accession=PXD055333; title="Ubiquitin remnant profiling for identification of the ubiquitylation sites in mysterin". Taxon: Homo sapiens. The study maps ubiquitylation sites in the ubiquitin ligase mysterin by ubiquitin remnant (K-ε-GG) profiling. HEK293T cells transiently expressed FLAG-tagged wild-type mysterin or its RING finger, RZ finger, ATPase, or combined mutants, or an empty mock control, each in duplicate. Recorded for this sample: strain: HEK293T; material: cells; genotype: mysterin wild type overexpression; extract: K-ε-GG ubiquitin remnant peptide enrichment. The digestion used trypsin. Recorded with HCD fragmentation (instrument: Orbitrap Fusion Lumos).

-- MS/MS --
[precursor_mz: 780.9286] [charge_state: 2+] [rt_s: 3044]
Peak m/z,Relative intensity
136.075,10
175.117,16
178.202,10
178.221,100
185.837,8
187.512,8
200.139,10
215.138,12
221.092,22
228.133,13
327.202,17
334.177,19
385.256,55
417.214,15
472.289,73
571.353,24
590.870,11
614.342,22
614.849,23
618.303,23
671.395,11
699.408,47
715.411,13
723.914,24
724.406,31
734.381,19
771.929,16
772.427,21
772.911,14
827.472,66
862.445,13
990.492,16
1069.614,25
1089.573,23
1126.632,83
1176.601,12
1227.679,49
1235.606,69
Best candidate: YGLTGK(+114.04)QQVSPIR (0.99)
Mods: a diglycine remnant of ubiquitin on K6 | Mass error: +0.4 ppm | Bonds covered: 10 of 12 | Protein: ATP-binding cassette sub-family F member 2 (ABCF2, Q9UG63) | Organism: Homo sapiens | Observed mass: 1559.843 Da | Order taken from the database: Y1-G2, P11-I12
Assigned peaks:
  136.075 Y immonium
  175.117 y(1)
  200.139 internal-QV-CO
  215.138 internal-LT
  221.092 b(2)
  228.133 internal-QV
  334.177 b(3)
  385.256 y(3)
  417.214 b(4)-H2O
  472.289 y(4)
  571.353 y(5)
  614.342 y(10)^2
  614.849 y(10)^2 M+1
  699.408 y(6)
  734.381 b(6)
  771.929 precursor-H2O^2
  772.427 precursor-NH3^2
  827.472 y(7)
  862.445 b(7)
  990.492 b(8)
  1069.614 y(8)
  1089.573 b(9)
  1126.632 y(9)
  1176.601 b(10)
  1227.679 y(10)